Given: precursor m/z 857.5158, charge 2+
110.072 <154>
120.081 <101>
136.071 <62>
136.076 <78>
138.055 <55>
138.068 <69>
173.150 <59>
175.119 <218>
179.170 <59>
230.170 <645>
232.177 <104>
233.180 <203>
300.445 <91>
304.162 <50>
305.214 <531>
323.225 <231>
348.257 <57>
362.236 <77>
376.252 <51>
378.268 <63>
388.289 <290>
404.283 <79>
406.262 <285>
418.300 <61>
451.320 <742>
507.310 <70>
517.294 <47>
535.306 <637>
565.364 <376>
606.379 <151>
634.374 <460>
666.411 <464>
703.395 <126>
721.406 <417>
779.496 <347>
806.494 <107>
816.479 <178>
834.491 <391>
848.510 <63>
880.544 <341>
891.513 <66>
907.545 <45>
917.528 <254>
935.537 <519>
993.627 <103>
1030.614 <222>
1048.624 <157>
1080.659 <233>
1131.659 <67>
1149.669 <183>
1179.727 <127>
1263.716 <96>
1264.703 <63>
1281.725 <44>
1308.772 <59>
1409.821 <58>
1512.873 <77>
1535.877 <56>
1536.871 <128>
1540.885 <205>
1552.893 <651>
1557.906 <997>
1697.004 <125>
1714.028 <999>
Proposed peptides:
1) [TMTpro]-TEVSLTLTNK[TMTpro], firm, 99%
Modified residues: a TMTpro tag on the N-terminus and a TMTpro tag on K10
Calculated monoisotopic mass: 1713.0169 Da
Explained intensity: 63%
Cleavages seen: 9 of 9
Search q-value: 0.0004
Protein: Ras GTPase-activating-like protein IQGAP1 (IQGAP1, P46940)
Annotation: 305.214 is tag ion, 378.268 is a1, 406.262 is b1, 451.320 is y1, 507.310 is a2, 517.294 is b2-H2O, 535.306 is b2, 565.364 is y2, 606.379 is a3, 634.374 is b3, 666.411 is y3, 703.395 is b4-H2O, 721.406 is b4, 779.496 is y4, 806.494 is a5, 816.479 is b5-H2O, 834.491 is b5, 848.510 is prec-H2O^2, 880.544 is y5, 907.545 is a6, 917.528 is b6-H2O, 935.537 is b6, 993.627 is y6, 1030.614 is b7-H2O, 1048.624 is b7, 1080.659 is y7, 1131.659 is b8-H2O, 1149.669 is b8, 1179.727 is y8, 1263.716 is b9, 1308.772 is y9, 1714.028 is prec

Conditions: The origin of the sample is Homo sapiens. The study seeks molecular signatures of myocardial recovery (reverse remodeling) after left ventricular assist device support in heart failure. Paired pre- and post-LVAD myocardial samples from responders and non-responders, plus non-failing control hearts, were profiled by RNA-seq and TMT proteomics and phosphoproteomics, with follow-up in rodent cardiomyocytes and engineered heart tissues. Proteolytic enzyme: trypsin. The spectra were recorded on Q Exactive HF-X. The software merged each recognised isotope cluster into one peak at charge 1.